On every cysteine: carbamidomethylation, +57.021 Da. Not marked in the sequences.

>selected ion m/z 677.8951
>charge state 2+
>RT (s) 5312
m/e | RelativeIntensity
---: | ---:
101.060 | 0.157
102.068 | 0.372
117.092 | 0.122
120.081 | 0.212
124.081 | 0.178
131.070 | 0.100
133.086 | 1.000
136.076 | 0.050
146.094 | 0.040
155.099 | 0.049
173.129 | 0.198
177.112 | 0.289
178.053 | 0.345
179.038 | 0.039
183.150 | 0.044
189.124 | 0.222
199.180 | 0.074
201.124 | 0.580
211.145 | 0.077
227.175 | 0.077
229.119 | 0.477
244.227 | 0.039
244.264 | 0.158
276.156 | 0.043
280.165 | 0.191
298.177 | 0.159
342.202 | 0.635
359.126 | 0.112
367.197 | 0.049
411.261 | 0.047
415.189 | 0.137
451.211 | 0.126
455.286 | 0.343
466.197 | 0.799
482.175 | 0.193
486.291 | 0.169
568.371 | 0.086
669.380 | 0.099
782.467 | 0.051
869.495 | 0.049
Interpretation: DILLLDVSPLSLG
Match confidence: almost certain
Other possibilities: n/a
PTMs: none; Chemical formula: C62H107N13O20; Calculated mass: 1353.7755 Da; Mass error: +0.1 ppm; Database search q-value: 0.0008; From protein: Chaperone protein DnaK2 (dnaK2, P22358); Measured neutral mass: 1353.776 Da; Specificity: one end was not made by the enzyme
Assigned peaks:
m/z 342.202: b3
m/z 201.124: a2
m/z 229.119: b2
m/z 455.286: b4
m/z 189.124: y2
m/z 280.165: int. SPL-H2O
m/z 486.291: y5
m/z 298.177: int. SPL
m/z 669.380: p-NH3²⁺
m/z 568.371: b5
m/z 782.467: b7
m/z 869.495: b8
m/z 411.261: int. PLSL
m/z 276.156: y3

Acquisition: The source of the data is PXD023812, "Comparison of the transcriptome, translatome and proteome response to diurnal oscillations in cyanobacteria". In terms of species, the sample is from Synechocystis sp. PCC 6803 substr. GT-I. Proteins were subjected to digestion with trypsin. For these measurements the instrument was Q Exactive HF and fragmentation was done by HCD.